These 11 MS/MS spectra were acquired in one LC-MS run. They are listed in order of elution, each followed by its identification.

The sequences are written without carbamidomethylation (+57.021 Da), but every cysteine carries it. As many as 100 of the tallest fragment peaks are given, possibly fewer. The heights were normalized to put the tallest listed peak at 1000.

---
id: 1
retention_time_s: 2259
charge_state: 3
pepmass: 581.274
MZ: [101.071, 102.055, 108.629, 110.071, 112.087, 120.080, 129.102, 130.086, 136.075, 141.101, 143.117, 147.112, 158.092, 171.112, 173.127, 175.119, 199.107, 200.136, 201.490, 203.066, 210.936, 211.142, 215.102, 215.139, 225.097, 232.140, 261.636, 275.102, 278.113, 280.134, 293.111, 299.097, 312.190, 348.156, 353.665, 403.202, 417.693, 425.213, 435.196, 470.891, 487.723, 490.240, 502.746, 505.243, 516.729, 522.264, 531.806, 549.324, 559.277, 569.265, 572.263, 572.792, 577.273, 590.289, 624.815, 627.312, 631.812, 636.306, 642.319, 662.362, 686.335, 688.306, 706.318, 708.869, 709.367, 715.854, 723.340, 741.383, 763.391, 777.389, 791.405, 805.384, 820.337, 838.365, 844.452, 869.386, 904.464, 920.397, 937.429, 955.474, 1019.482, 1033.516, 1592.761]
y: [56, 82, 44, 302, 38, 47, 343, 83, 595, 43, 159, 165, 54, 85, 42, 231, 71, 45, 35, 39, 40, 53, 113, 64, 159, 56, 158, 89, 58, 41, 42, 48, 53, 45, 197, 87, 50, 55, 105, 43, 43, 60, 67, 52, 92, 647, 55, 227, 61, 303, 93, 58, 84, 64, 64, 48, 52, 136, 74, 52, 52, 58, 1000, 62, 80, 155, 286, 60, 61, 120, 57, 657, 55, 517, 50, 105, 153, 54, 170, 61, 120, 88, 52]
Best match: RVM[Oxidation]SSEVVDSNPYSR
Match probability: 90%
Other candidates: none
Neutral mass: 1740.800 Da; Residues whose order the peaks leave open: R1-S4, Y13-S14
Ion assignments: 102.055 Imm-E, 112.087 Imm-R-NH3, 120.080 b2-NH3²⁺, 136.075 Imm-Y, 158.092 y1-NH3, 175.119 y1, 203.066 int DS, 215.102 int VD, 261.636 y4²⁺, 280.134 b5-H2O²⁺, 348.156 int PYS, 353.665 b6²⁺, 403.202 b7²⁺, 425.213 y3, 490.240 b4, 505.243 y4-NH3, 522.264 y4, 577.273 b5, 636.306 y5, 642.319 b6-CH4SO, 688.306 b6-H2O, 706.318 b6, 723.340 y6, 741.383 b7-CH4SO, 777.389 a7, 805.384 b7, 838.365 y7, 904.464 b8, 920.397 y8-NH3, 937.429 y8, 1019.482 b9

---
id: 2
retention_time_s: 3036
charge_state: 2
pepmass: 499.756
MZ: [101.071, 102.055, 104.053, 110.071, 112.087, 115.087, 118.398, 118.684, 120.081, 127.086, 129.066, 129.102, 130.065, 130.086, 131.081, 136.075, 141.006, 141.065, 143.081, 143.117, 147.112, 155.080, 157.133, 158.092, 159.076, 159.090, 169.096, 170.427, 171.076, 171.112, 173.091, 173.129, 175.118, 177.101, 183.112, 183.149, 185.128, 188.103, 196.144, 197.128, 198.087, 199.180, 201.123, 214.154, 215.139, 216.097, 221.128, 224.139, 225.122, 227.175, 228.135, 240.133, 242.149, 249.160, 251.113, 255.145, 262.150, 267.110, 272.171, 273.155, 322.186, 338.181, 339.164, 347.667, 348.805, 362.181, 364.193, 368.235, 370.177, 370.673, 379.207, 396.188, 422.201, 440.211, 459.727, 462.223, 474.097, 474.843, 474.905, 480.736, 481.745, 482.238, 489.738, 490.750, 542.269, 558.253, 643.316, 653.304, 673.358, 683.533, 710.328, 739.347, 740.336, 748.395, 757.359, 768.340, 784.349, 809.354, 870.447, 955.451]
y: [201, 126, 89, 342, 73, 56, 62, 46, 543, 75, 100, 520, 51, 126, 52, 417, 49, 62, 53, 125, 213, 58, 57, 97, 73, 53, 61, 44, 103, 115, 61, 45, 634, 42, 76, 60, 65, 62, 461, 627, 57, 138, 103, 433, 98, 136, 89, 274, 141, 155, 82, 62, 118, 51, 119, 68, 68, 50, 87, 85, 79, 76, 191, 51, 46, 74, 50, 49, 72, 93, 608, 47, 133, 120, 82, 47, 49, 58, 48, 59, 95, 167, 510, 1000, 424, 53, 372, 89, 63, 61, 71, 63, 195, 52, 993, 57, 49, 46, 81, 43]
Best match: QLNTYGFR
Match probability: 99%
Other candidates: none
Neutral mass: 997.497 Da; Residues whose order the peaks leave open: none
Ion assignments: 101.071 a1, 112.087 Imm-R-NH3, 120.081 Imm-F, 136.075 Imm-Y, 158.092 y1-NH3, 175.118 y1, 188.103 int NT-CO, 198.087 int NT-H2O, 214.154 a2, 216.097 int NT, 224.139 b2-H2O, 225.122 b2-NH3, 228.135 int LN, 242.149 b2, 322.186 y2, 338.181 b3-H2O, 339.164 b3-NH3, 362.181 y3-NH3, 370.177 y6-H2O²⁺, 370.673 y6-NH3²⁺, 379.207 y3, 440.211 b4-NH3, 490.750 parent-H2O²⁺, 542.269 y4, 643.316 y5, 739.347 y6-H2O, 740.336 y6-NH3, 757.359 y6, 870.447 y7

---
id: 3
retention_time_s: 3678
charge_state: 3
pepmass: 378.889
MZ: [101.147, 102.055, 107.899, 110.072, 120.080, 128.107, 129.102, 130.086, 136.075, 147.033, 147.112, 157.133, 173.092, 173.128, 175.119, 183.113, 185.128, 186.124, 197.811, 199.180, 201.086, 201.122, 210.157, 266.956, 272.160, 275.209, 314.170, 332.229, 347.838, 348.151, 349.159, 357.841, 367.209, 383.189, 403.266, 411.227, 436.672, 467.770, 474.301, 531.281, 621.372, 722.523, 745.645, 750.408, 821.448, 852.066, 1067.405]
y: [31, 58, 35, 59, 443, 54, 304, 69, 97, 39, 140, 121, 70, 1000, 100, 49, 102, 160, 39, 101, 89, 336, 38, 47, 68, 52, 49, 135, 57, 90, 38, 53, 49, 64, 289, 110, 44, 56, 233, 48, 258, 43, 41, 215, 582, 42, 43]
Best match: LSIAEFAAGKK
Match probability: 99%
Other candidates: none
Neutral mass: 1133.645 Da; Residues whose order the peaks leave open: L1-S2
Ion assignments: 102.055 Imm-E, 120.080 Imm-F, 129.102 y1-H2O, 130.086 y1-NH3, 147.112 y1, 157.133 int IA-CO, 173.092 int AE-CO, 173.128 a2, 183.113 b2-H2O, 185.128 int IA, 186.124 int GK, 201.086 int AE, 201.122 b2, 272.160 int SIA, 275.209 y2, 314.170 int IAE, 332.229 y3, 403.266 y4, 411.227 y8²⁺, 467.770 y9²⁺, 474.301 y5, 621.372 y6, 750.408 y7, 821.448 y8

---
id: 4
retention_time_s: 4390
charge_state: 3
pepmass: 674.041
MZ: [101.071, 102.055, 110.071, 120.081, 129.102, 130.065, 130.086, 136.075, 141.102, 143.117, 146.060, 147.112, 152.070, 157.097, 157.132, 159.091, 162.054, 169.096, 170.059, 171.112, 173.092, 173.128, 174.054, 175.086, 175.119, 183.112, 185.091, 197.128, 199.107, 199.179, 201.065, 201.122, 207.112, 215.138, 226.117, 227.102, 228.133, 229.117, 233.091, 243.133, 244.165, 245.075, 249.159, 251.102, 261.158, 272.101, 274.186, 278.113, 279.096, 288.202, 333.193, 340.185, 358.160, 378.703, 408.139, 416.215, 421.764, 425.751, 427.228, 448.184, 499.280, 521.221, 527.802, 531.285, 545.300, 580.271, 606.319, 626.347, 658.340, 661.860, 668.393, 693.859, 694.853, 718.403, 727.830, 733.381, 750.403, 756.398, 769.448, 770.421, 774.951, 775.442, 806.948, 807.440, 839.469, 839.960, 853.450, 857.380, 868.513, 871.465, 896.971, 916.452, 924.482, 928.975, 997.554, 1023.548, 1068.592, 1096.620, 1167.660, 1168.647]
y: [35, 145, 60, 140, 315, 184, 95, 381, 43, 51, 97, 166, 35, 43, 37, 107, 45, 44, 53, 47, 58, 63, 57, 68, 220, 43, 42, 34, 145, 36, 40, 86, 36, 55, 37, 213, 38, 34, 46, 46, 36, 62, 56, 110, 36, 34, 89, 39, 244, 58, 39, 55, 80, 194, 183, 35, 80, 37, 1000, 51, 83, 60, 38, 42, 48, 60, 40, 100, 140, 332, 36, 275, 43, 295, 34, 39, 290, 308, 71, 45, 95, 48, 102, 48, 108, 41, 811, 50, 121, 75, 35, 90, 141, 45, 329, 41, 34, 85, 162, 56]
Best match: KPLSIETVEVAPPQAGEVR
Match probability: 99%
Other candidates: none
Neutral mass: 2019.101 Da; Residues whose order the peaks leave open: K1-E6, P13-Q14, A15-E17
Ion assignments: 101.071 Imm-Q, 102.055 Imm-E, 175.119 y1, 274.186 y2, 378.703 y7²⁺, 425.751 b8-H2O²⁺, 427.228 y8²⁺, 499.280 b9²⁺, 531.285 y5, 580.271 int PPQAGE, 668.393 b6, 756.398 y7, 769.448 b7, 853.450 y8, 868.513 b8, 924.482 y9, 997.554 b9, 1023.548 y10, 1096.620 b10, 1167.660 b11

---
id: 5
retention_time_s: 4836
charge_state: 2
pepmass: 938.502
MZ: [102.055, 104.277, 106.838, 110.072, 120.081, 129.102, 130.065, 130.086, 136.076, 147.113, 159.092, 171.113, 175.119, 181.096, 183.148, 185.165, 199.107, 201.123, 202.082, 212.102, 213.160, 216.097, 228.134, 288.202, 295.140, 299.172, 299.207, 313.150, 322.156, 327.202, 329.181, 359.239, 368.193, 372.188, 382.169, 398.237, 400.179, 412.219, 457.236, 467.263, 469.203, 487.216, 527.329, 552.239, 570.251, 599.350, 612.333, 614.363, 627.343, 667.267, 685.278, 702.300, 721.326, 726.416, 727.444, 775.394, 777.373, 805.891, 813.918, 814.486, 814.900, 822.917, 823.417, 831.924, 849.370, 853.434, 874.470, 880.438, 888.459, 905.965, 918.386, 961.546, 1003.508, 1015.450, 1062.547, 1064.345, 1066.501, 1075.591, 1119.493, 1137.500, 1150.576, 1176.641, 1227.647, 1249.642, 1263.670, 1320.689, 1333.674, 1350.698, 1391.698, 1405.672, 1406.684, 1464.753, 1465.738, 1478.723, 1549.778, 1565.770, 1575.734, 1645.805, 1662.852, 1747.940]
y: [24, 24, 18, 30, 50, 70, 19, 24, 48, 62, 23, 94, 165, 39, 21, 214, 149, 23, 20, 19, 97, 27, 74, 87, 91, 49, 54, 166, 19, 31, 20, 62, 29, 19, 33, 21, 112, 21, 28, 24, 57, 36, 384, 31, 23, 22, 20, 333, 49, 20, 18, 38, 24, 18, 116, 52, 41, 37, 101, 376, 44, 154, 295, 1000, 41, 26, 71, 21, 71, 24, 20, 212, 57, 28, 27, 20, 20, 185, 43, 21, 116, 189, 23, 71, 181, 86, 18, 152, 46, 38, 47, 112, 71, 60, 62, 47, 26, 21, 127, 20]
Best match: VAGVASAAVFEPMKELEK
Match probability: 90%
Other candidates: none
Neutral mass: 1874.989 Da; Residues whose order the peaks leave open: V1-A2, P12-E17
Ion assignments: 102.055 Imm-E, 120.081 Imm-F, 129.102 y1-H2O, 130.086 y1-NH3, 147.113 y1, 171.113 b2, 228.134 b3, 299.207 a4, 327.202 b4, 398.237 b5, 467.263 b6-H2O, 599.350 a8, 627.343 b8, 726.416 b9, 775.394 y14²⁺, 853.434 y16²⁺, 874.470 y7, 880.438 y17-NH3²⁺, 1003.508 y8, 1150.576 y9, 1249.642 y10, 1320.689 y11, 1391.698 y12, 1549.778 y14
Likely co-fragmented peptide: VLPTNSSTNFSLSPAALR [z=2] - 175.119 y1, 213.160 b2, 288.202 y2, 359.239 y3, 527.329 y5, 612.333 b6, 614.363 y6, 727.444 y7, 961.546 y9, 1075.591 y10, 1263.670 y12, 1350.698 y13

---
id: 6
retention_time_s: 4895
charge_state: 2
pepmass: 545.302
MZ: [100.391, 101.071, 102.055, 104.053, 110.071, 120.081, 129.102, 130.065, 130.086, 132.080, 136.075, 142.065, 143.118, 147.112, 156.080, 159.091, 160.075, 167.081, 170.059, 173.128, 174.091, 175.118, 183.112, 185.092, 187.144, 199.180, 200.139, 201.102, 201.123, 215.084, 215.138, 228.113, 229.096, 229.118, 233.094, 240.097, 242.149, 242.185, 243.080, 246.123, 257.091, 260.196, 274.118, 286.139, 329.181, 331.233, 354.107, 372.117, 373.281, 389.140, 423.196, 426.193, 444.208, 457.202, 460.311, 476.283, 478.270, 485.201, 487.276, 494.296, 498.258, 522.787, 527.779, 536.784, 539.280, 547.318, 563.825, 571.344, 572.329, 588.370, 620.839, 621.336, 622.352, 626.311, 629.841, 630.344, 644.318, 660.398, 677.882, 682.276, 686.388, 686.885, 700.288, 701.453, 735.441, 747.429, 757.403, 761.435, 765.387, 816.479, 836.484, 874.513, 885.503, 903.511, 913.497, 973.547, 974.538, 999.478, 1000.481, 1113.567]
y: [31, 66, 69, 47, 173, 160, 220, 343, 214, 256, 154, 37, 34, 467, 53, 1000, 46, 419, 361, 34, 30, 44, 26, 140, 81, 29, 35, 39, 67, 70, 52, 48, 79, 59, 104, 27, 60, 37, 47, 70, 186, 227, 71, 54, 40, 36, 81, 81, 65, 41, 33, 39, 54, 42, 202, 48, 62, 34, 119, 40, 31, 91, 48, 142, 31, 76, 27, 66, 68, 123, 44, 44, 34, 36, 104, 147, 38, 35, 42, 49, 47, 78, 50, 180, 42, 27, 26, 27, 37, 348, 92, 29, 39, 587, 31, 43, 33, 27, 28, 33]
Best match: WSDLQSLLK
Match probability: 99%
Other candidates: none
Neutral mass: 1088.589 Da; Residues whose order the peaks leave open: none
Ion assignments: 101.071 Imm-Q, 129.102 y1-H2O, 130.086 y1-NH3, 147.112 y1, 159.091 Imm-W, 242.185 y2-H2O, 246.123 a2, 260.196 y2, 274.118 b2, 329.181 int LQS, 373.281 y3, 389.140 b3, 444.208 int SDLQ, 460.311 y4, 536.784 parent-NH3²⁺, 571.344 y5-NH3, 588.370 y5, 700.288 b6-NH3, 701.453 y6, 816.479 y7, 885.503 y8-H2O, 903.511 y8
Likely co-fragmented peptide: EMLDGLHTLQYAIK [z=3] - 331.233 y3, 494.296 y4, 622.352 y5, 735.441 y6, 836.484 y7, 973.547 y8

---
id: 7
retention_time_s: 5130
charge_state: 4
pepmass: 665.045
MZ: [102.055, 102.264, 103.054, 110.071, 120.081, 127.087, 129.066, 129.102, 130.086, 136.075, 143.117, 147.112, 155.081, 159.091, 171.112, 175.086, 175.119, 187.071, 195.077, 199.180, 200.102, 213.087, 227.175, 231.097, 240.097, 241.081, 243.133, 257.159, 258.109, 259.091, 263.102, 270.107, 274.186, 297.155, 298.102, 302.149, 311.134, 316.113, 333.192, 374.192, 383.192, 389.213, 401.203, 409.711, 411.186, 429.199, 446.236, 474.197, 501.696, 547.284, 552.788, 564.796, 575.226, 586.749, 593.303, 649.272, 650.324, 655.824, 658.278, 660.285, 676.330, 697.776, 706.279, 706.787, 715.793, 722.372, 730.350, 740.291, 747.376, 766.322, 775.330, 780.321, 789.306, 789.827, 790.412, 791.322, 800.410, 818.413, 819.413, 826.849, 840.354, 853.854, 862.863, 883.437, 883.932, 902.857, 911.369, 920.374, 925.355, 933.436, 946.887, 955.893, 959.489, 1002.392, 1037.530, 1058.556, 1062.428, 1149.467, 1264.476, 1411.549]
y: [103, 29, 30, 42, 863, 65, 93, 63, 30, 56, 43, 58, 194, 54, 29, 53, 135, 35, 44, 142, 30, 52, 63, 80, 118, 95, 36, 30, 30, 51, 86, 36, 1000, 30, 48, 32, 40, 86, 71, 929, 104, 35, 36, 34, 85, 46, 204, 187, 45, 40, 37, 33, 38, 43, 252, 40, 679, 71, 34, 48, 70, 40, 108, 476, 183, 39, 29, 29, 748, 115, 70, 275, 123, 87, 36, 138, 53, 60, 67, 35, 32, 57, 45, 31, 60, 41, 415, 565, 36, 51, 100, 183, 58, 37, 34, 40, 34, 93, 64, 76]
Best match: EEGLFDSHREDDFFDAPGFGDVR
Match probability: 99%
Other candidates: none
Neutral mass: 2656.151 Da; Residues whose order the peaks leave open: F5-D11
Ion assignments: 102.055 a1, 110.071 Imm-H, 120.081 Imm-F, 127.087 int PG-CO, 143.117 int GL-CO, 155.081 int PG, 171.112 int GL, 175.119 y1, 187.071 int EG, 231.097 a2, 241.081 b2-H2O, 257.159 y2-NH3, 259.091 b2, 263.102 int FD, 274.186 y2, 297.155 y5²⁺, 298.102 b3-H2O, 302.149 int PGF, 316.113 b3, 374.192 y7²⁺, 389.213 y3, 401.203 a4, 409.711 y8²⁺, 411.186 b4-H2O, 429.199 b4, 446.236 y4, 474.197 int PGFGD, 593.303 y5, 649.272 b11-H2O²⁺, 650.324 y6, 658.278 b11²⁺, 706.787 b12-H2O²⁺, 715.793 b12²⁺, 730.350 y7-NH3, 747.376 y7, 780.321 b13-H2O²⁺, 800.410 y8-H2O, 818.413 y8, 853.854 b14-H2O²⁺, 862.863 b14²⁺, 911.369 b15-H2O²⁺, 920.374 b15²⁺, 933.436 y9, 946.887 b16-H2O²⁺, 955.893 b16²⁺

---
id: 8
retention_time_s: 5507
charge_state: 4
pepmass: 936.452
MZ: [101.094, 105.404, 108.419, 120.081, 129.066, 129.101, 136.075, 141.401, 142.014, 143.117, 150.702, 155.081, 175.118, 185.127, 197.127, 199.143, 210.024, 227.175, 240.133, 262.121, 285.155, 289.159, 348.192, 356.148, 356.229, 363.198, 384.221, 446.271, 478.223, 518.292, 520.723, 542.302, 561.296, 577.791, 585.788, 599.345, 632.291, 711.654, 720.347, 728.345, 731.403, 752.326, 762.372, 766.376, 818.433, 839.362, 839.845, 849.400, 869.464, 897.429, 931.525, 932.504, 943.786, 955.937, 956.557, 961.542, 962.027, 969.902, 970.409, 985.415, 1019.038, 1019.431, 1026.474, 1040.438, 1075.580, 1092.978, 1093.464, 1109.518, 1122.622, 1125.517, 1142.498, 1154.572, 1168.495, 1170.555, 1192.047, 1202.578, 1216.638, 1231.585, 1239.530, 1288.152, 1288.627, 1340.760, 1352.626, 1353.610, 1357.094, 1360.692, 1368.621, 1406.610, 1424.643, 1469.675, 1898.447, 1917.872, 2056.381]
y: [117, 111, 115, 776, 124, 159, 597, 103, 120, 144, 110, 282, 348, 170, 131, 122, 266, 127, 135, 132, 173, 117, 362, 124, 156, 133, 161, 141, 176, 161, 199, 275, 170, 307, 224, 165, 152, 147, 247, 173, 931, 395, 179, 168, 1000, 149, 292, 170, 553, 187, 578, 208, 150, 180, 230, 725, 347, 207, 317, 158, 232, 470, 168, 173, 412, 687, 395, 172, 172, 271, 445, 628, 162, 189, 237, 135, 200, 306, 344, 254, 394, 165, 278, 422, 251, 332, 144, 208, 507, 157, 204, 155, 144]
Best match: FDSTYDHKDQSGAPEPYVFVVGSGEVISGLDTAVR
Match probability: 90%
Other candidates: none
Neutral mass: 3741.779 Da; Residues whose order the peaks leave open: F1-E15, P16-Y17, G22-S23, G24-E25, G29-L30, T32-V34
Ion assignments: 120.081 Imm-F, 136.075 Imm-Y, 175.118 y1, 446.271 y4, 561.296 y5, 731.403 y7, 818.433 y8, 839.845 b15²⁺, 931.525 y9, 969.902 b17²⁺, 970.409 b17²⁺ isotope, 1019.431 b18²⁺, 1092.978 b19²⁺, 1142.498 b20²⁺, 1192.047 b21²⁺, 1216.638 y12, 1357.094 b25²⁺, 1360.692 y14, 1406.610 b26²⁺

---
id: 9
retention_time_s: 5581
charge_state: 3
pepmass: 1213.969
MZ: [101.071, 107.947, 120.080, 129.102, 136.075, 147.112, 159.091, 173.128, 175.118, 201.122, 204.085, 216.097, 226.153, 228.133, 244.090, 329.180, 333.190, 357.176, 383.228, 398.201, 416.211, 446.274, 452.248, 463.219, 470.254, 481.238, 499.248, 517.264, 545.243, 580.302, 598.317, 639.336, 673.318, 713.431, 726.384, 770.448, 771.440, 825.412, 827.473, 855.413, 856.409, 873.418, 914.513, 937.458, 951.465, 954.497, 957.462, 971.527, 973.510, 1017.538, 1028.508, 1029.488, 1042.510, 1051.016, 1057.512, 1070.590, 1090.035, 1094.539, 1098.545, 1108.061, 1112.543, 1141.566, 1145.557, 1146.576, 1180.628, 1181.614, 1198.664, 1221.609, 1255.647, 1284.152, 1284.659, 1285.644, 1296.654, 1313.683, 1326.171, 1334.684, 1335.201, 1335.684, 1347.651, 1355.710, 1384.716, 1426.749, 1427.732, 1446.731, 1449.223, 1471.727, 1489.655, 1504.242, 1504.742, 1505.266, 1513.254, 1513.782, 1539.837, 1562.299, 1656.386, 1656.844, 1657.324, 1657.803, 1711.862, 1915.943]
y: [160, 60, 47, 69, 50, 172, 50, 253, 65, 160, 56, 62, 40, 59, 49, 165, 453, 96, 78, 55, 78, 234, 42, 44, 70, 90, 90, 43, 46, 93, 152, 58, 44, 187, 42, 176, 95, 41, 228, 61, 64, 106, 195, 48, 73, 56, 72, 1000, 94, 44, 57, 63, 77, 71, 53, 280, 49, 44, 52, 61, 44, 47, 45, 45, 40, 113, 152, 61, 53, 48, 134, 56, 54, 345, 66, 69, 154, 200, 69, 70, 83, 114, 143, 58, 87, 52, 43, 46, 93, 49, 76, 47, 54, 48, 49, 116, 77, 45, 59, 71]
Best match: TVQSTVQEVTGPKPLQDYELLDQVGSGGPGLIWK
Match probability: 99%
Other candidates: none
Neutral mass: 3638.885 Da; Residues whose order the peaks leave open: T1-V2, V6-E8, P12-K13, P14-E19, P29-L31
Ion assignments: 101.071 Imm-Q, 129.102 y1-H2O, 136.075 Imm-Y, 147.112 y1, 159.091 Imm-W, 173.128 a2, 201.122 b2, 216.097 int QS, 226.153 int PK, 228.133 int VQ, 244.090 int QD, 329.180 b3, 333.190 y2, 357.176 int VQE, 398.201 b4-H2O, 416.211 b4, 446.274 y3, 499.248 b5-H2O, 517.264 b5, 598.317 b6-H2O, 713.431 y6, 726.384 b7-H2O, 770.448 y7, 827.473 y8, 855.413 b8-H2O, 856.409 b8-NH3, 873.418 b8, 914.513 y9, 954.497 b9-H2O, 971.527 y10, 1029.488 y19-NH3²⁺, 1042.510 b19-NH3²⁺, 1051.016 b19²⁺, 1070.590 y11, 1098.545 b20-H2O²⁺, 1112.543 b11-H2O, 1180.628 y12-H2O, 1181.614 y12-NH3, 1198.664 y12, 1221.609 b22²⁺, 1255.647 y23²⁺, 1284.152 y24²⁺, 1284.659 y24²⁺ isotope, 1285.644 b23²⁺, 1296.654 y13-NH3, 1313.683 y13, 1326.171 b24-H2O²⁺, 1334.684 y25²⁺, 1335.201 b24²⁺, 1355.710 b13, 1426.749 y14, 1504.242 b29-NH3²⁺, 1504.742 b29-NH3²⁺ isotope, 1539.837 y15, 1562.299 y29²⁺, 1711.862 y32-NH3²⁺

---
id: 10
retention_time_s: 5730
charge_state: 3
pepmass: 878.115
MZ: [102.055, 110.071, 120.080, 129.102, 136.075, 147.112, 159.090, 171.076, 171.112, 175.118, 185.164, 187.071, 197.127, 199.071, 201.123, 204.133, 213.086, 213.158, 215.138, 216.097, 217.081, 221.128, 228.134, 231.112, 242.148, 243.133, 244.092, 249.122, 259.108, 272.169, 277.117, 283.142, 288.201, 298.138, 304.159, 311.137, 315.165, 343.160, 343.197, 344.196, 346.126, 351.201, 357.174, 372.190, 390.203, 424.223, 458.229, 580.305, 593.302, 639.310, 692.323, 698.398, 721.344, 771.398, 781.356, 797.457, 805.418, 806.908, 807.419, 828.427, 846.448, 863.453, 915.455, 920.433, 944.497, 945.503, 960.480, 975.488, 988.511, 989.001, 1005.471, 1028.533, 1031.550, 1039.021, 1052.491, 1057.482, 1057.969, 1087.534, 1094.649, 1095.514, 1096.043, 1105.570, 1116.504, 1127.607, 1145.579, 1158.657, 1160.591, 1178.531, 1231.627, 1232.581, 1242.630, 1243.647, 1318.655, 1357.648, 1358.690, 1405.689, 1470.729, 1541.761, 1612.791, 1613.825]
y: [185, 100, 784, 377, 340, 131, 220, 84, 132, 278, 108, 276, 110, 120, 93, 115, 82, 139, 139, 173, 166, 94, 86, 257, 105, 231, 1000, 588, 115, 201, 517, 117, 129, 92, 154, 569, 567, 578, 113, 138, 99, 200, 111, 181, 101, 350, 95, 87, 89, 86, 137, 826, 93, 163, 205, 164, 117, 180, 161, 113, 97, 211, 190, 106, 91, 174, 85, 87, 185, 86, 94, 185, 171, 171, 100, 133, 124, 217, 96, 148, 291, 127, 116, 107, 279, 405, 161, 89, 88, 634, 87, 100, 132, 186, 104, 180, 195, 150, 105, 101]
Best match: DAGVVNTSYLAALDDVLSSHSQTLR
Match probability: 99%
Other candidates: none
Neutral mass: 2631.323 Da; Residues whose order the peaks leave open: D1-A2, S8-Y9, S19-T23
Ion assignments: 110.071 Imm-H, 136.075 Imm-Y, 175.118 y1, 187.071 b2, 216.097 a3, 228.134 int AGV, 244.092 b3, 288.201 y2, 315.165 a4, 343.160 b4, 343.197 int QTL, 424.223 b5-H2O, 458.229 y8²⁺, 639.310 b7-H2O, 771.398 y14²⁺, 806.908 y15²⁺, 828.427 y7, 863.453 y16²⁺, 915.455 y8, 988.511 y18²⁺, 1028.533 y9, 1039.021 y19²⁺, 1087.534 y20-NH3²⁺, 1096.043 y20²⁺, 1127.607 y10, 1145.579 y21²⁺, 1242.630 y11, 1357.648 y12, 1470.729 y13, 1541.761 y14, 1612.791 y15

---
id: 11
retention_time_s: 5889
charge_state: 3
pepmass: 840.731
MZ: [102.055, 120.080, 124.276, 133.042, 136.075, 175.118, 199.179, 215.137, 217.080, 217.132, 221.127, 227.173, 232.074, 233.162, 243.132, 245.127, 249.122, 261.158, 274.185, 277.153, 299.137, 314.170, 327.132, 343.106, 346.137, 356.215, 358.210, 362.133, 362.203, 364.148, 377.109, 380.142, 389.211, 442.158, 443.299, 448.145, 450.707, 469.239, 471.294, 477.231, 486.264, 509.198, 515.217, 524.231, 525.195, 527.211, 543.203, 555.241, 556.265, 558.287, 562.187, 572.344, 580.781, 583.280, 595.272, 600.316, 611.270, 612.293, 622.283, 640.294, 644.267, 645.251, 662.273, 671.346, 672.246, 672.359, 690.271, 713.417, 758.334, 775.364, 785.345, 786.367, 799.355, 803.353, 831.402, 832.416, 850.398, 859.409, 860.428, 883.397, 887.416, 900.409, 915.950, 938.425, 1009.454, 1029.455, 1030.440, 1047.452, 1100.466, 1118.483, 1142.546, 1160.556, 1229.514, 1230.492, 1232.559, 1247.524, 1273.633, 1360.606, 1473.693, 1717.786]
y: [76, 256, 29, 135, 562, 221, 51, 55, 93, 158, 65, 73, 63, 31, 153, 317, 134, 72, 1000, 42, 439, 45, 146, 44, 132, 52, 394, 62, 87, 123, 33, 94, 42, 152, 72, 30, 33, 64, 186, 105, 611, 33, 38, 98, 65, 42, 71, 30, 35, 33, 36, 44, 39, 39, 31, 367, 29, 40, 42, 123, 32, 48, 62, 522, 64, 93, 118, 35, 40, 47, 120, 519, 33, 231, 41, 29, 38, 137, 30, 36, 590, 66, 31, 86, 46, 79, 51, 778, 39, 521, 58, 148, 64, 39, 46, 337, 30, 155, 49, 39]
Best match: YYDTFLPFLLEACTDANPDVR
Match probability: 99%
Other candidates: none
Neutral mass: 2519.171 Da; Residues whose order the peaks leave open: A16-N17
Ion assignments: 102.055 Imm-E, 120.080 Imm-F, 133.042 Imm-C(cam), 136.075 Imm-Y, 175.118 y1, 199.179 int LL-CO, 215.137 int LE-CO, 217.080 int DT, 217.132 int PF-CO, 221.127 int TF-CO, 227.173 int LL, 232.074 int AC, 233.162 int FL-CO, 243.132 int LE, 245.127 int PF, 249.122 int TF, 261.158 int FL, 274.185 y2, 299.137 a2, 314.170 int LEA, 327.132 b2, 346.137 int DTF-H2O, 356.215 int LLE, 358.210 int FLP, 362.133 int YDT-H2O, 362.203 int TFL, 364.148 int DTF, 377.109 int CTD, 380.142 int YDT, 389.211 y3, 442.158 b3, 448.145 int ACTD, 469.239 y4-NH3, 471.294 int LPFL, 477.231 int DTFL, 486.264 y4, 515.217 y9-H2O²⁺, 524.231 y9²⁺, 525.195 b4-H2O, 527.211 int YDTF, 543.203 b4, 583.280 y5-NH3, 662.273 a5, 671.346 y6, 690.271 b5, 775.364 a6, 785.345 b6-H2O, 786.367 y7, 803.353 b6, 850.398 y15-H2O²⁺, 859.409 y15²⁺, 887.416 y8, 900.409 b7, 915.950 y16²⁺, 1029.455 b8-H2O, 1047.452 y9, 1100.466 y10-H2O, 1118.483 y10, 1142.546 b9-H2O, 1160.556 b9, 1229.514 y11-H2O, 1230.492 y11-NH3, 1247.524 y11, 1273.633 b10, 1360.606 y12, 1473.693 y13

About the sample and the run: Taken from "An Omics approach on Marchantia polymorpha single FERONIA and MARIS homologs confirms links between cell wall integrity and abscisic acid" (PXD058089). The sample material stems from Marchantia polymorpha. Conditions of this sample: run type: fraction series; material: thallus with rhizoids; pooled conditions: Tak-1, Tak-2, Mpfer-1, Mpmri-1; extract: strong cation exchange fractionation; fraction: SCX fraction 8. Digestion enzyme: trypsin. The measurements used Q Exactive Plus as the mass spectrometer and HCD for fragmentation.